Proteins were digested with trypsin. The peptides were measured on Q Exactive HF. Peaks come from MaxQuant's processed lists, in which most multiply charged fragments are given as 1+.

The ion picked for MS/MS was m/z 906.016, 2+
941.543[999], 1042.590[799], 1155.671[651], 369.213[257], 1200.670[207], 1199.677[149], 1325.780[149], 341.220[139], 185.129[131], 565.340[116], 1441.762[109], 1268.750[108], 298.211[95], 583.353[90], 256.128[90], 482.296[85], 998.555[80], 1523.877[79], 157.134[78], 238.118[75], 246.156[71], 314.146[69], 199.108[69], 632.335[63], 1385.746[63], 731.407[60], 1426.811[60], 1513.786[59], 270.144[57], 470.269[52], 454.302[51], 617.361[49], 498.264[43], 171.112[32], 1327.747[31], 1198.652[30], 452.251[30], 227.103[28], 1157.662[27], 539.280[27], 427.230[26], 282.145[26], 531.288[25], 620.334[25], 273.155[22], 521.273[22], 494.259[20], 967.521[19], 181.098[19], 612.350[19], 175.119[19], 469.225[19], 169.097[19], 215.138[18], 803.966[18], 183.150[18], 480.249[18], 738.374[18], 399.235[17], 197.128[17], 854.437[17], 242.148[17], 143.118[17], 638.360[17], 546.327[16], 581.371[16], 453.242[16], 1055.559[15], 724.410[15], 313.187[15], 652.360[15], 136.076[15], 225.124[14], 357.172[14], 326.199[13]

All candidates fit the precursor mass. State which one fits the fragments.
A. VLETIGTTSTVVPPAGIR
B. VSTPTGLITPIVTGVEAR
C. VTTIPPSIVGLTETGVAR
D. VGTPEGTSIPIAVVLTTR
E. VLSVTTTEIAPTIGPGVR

Option: B; peptide: VSTPTGLITPIVTGVEAR.

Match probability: 99%
Fragment matches:
m/z 143.118: int(GL-CO)
m/z 169.097: b2-H2O+
m/z 171.112: int(GL)
m/z 175.119: y1+
m/z 181.098: int(TP-H2O)
m/z 197.128: int(IT-H2O)
m/z 199.108: int(TP)
m/z 215.138: int(IT)
m/z 238.118: int(PTG-H2O)
m/z 246.156: y2+
m/z 256.128: int(PTG)
m/z 270.144: b3-H2O+
m/z 369.213: int(PTGL)
m/z 482.296: int(PTGLI)
m/z 531.288: y5+
m/z 632.335: y6+
m/z 731.407: y7+
m/z 803.966: y16-H2O++
m/z 941.543: y9+
m/z 1042.590: y10+
m/z 1155.671: y11+
m/z 1268.750: y12+
m/z 1325.780: y13+
m/z 1426.811: y14+
m/z 1523.877: y15+